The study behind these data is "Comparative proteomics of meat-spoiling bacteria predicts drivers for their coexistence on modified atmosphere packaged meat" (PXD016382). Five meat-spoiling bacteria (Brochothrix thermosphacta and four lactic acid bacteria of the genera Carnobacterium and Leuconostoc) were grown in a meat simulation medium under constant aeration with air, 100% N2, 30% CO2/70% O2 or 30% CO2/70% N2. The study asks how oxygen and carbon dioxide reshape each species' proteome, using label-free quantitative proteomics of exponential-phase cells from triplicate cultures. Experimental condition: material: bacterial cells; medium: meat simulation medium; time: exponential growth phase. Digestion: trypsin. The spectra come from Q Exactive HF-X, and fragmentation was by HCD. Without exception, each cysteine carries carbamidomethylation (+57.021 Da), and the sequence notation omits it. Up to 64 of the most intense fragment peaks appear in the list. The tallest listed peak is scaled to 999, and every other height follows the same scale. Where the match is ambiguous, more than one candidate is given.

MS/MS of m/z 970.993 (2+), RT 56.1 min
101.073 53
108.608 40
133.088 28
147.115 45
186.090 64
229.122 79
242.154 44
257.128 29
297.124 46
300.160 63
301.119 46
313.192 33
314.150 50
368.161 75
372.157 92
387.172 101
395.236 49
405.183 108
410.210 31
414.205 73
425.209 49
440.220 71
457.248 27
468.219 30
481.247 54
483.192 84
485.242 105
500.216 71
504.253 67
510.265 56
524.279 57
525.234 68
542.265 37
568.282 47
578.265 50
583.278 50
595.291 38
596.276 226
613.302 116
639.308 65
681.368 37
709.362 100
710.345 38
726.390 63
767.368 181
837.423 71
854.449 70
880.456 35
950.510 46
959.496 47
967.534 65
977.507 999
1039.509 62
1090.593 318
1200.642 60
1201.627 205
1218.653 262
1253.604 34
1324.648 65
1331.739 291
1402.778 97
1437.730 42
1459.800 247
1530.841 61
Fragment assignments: 147.115 is y1 +K; 425.209 is y3 +YD; 524.279 is y4 +V; 1039.509 is y9; 1253.604 is y11 +DV; 1324.648 is y12 +A; 1437.730 is y13 +I; 405.183 is b3 +EFQ; 504.253 is b4 +V; 959.496 is b9; 387.172 is b3-H2O; 101.073 is imm(Q)
Best candidate: EFQVIADVGEDTIVYDK
ID confidence: 0.90
Mods: none | Chemical formula: C87H133N19O31 | Calculated monoisotopic mass: 1939.9415 Da | Intensity explained: 12% | Source protein: Proline--tRNA ligase (proS, A0A2X0R1A9) | Order not shown by the fragments: E1-Q3, D7-V8, E10-I13, Y15-D16